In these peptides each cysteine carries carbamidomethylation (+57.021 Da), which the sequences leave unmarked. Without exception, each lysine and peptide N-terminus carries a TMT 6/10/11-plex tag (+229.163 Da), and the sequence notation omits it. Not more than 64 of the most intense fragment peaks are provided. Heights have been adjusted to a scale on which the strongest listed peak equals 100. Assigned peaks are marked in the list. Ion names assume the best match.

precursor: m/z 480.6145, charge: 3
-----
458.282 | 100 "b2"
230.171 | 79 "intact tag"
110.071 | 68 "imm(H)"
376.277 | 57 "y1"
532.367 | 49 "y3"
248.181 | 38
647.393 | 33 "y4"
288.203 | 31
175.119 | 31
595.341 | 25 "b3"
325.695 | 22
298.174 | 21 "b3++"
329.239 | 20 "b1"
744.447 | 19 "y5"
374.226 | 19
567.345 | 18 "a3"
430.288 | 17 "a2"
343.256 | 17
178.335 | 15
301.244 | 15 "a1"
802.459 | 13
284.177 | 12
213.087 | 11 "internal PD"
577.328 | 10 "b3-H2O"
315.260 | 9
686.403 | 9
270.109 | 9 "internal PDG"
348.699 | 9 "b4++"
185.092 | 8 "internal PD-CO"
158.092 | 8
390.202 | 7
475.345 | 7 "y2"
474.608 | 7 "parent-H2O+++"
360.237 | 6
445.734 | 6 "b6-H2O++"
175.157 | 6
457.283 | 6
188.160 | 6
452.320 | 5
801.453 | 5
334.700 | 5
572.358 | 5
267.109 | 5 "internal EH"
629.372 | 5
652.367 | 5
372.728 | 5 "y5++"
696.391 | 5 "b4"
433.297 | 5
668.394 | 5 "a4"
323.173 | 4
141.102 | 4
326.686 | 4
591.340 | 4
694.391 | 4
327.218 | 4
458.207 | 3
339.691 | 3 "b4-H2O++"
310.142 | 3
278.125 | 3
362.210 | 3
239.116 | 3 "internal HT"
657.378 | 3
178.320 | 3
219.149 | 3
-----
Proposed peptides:
1. VEHTPDGVK [0.99]
Molecular formula: C58[13C]8H108N14[15N]2O19
Theoretical neutral mass: 1438.8186 Da
Mass error: +2.1 ppm
Protein: Glycogen phosphorylase, brain form (PYGB, P11216)
Species: Homo sapiens
Residues the ladder does not order: none

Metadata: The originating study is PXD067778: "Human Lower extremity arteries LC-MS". The sample originates from Homo sapiens. Conditions of this sample: material: lower extremity artery. The enzyme used for digestion was trypsin. MS instrument: TripleTOF 5600 | fragmentation: HCD.